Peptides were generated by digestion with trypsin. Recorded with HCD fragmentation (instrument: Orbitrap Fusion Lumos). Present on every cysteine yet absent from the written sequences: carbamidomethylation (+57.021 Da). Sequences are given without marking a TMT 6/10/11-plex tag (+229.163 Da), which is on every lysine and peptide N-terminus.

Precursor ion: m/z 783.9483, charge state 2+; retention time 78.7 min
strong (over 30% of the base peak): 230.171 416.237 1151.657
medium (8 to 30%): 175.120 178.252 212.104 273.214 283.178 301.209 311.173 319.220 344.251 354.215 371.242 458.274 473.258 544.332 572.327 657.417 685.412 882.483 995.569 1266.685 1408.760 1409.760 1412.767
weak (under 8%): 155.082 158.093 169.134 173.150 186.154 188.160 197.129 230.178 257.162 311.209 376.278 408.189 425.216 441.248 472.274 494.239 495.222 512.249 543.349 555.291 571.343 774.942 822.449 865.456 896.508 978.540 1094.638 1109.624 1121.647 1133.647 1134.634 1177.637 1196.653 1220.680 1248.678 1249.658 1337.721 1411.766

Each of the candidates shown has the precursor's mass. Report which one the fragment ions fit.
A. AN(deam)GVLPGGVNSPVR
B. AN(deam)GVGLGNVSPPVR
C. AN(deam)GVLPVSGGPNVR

A fits best.

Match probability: 0.99
Ions assigned: 155.082 PG internal, 158.093 y1-NH3, 169.134 PV-CO internal, 175.120 y1, 197.129 PV internal, 212.104 PGG internal, 230.171 whole tag, 257.162 y2-NH3, 273.214 a1, 301.209 b1, 311.173 PGGV internal, 354.215 y3-NH3, 371.242 y3, 416.237 b2, 425.216 PGGVN internal, 441.248 y4-NH3, 458.274 y4, 473.258 b3, 512.249 PGGVNS internal, 544.332 a4, 572.327 b4, 657.417 a5, 685.412 b5, 774.942 parent-H2O++, 865.456 y9-NH3, 882.483 y9, 896.508 b8, 995.569 b9, 1094.638 y11, 1109.624 b10, 1133.647 y12-H2O, 1134.634 y12-NH3, 1151.657 y12, 1196.653 b11, 1248.678 y13-H2O, 1249.658 y13-NH3, 1266.685 y13